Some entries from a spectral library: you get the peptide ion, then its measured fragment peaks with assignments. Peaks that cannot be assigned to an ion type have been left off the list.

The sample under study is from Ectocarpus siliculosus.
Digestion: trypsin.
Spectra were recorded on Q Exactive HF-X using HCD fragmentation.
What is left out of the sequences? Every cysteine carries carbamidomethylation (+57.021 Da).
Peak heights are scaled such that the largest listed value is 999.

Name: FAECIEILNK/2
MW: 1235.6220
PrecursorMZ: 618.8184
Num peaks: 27
86.097 616 imm(L/I)
102.056 192 imm(E)
120.081 999 imm(F)
129.103 389 y1-18
130.087 98 y1-17
133.043 76 imm(C(cam))
147.113 211 y1
173.092 55 int. AE-28
191.118 566 a2
201.088 57 int. AE
215.138 55 int. IE-28
219.113 399 b2
243.133 93 int. IE
261.156 221 y2
272.070 68 int. EC-18
290.081 72 int. EC
348.156 72 b3
374.240 180 y3
385.152 58 int. ECI-18
403.164 91 int. ECI
487.327 106 y4
516.252 147 int. CIEI
616.367 158 y5
729.451 107 y6
889.482 109 y7
1018.527 110 y8
1089.563 53 y9
Probability correct: 99%

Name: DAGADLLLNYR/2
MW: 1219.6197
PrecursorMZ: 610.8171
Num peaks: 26
86.097 999 imm(L/I)
101.071 101 int. AG-28
129.066 127 int. AG
136.076 247 imm(Y)
159.076 521 a2
175.119 272 y1
187.072 513 b2
199.181 91 int. LL-28
201.124 190 int. DL-28
227.176 67 int. LL
229.118 185 int. DL
244.093 975 b3
287.136 70 a4
315.130 170 b4
338.185 80 y2
357.177 69 int. GADL
412.145 67 b5-18
430.157 121 b5
452.226 232 y3
543.244 72 b6
565.311 549 y4
678.396 454 y5
791.479 267 y6
906.506 417 y7
977.546 103 y8
1034.564 201 y9
Probability correct: 99%

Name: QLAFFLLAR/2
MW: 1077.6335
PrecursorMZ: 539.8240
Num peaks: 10
86.097 956 imm(L/I)
120.081 999 imm(F)
175.119 16 y1
214.154 21 a2
224.140 20 b2-18
472.326 19 y4
530.820 40 precursor-18^2
619.391 33 y5
766.452 25 y6
837.502 51 y7
Probability correct: 98%

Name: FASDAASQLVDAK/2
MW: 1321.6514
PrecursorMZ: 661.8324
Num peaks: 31
101.071 38 imm(Q)
120.081 999 imm(F)
129.102 180 y1-18
130.087 50 y1-17
147.113 133 y1
159.077 55 int. AS
191.118 687 a2
200.139 34 y2-18
201.124 36 y2-17
203.066 75 int. SD
216.098 57 int. SQ
218.150 178 y2
219.113 492 b2
256.093 52 int. ASD-18
274.103 140 int. ASD
287.133 31 int. ASQ
306.145 79 b3
329.182 41 int. SQL
333.177 205 y3
345.140 88 int. ASDA
400.220 31 int. ASQL
403.160 45 b4-18
421.171 47 b4
432.245 115 y4
545.329 90 y5
760.422 219 y7
831.457 225 y8
902.495 132 y9
1017.522 85 y10
1104.552 257 y11
1175.590 52 y12
Probability correct: 99%